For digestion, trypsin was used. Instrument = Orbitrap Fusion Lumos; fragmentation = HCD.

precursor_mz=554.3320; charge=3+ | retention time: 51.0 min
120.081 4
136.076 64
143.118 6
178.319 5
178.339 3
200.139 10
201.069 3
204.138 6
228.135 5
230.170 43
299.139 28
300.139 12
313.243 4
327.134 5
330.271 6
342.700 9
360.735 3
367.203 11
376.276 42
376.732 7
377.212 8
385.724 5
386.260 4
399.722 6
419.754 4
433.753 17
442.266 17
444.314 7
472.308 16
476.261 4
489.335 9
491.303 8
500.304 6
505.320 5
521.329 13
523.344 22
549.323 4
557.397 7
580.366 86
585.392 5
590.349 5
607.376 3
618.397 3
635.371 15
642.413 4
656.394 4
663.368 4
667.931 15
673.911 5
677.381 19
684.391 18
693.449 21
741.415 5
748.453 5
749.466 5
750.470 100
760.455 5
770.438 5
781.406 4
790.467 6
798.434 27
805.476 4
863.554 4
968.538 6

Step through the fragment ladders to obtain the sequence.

The precursor m/z of 554.3320 at charge 3+ translates to a neutral mass of 1659.974 Da.

The y series goes from the C-terminus, and its starting value is water plus a proton (19.018):
y1 376.276: +357.258 = K(+229.16)
y2 523.344: +147.068 = F
y3 580.366: +57.022 = G
y4 693.449: +113.083 = L/I
y5 750.470: +57.021 = G
y6 863.554: +113.084 = L/I
From the end of the y ladder to the whole peptide (MH+): 797.43 = a stretch that the mass alone does not identify

b ladder as read from the N-terminus, with a proton (1.007) as the base:
b2 327.134: +326.127 = perhaps Y + Y
b3 684.391: +357.257 = K(+229.16)
b4 798.434: +114.043 = N
b6 968.538: +170.104 = possibly A + V, or G + L/I

These singly charged ions give only part of the sequence: [326.127]K[TMT6plex]NLGLGFK[TMT6plex]. L is written for L/I.

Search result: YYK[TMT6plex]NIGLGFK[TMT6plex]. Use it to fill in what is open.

326.127 = YY (calculated 326.127)
Its calculated mass is 1659.975 Da, and the precursor gives 1659.974.

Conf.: 99%
Fragment assignments: imm(F) (120.081), imm(Y) (136.076), int. NI-CO (200.139), int. NI (228.135), cleaved tag (230.170), a2 (299.139), b2 (327.134), b3++ (342.700), y1 (376.276), b4++ (399.722), int. K[TMT6plex]N-CO (444.314), int. K[TMT6plex]N (472.308), b6-NH3++ (476.261), int. YK[TMT6plex] (521.329), y2 (523.344), y3 (580.366), int. K[TMT6plex]NI (585.392), int. YK[TMT6plex]N (635.371), int. K[TMT6plex]NIG (642.413), a3 (656.394), y8++ (667.931), b3 (684.391), y4 (693.449), int. YK[TMT6plex]NI (748.453), y9++ (749.466), y5 (750.470), a4 (770.438), b4-NH3 (781.406), b4 (798.434), y6 (863.554), b6 (968.538)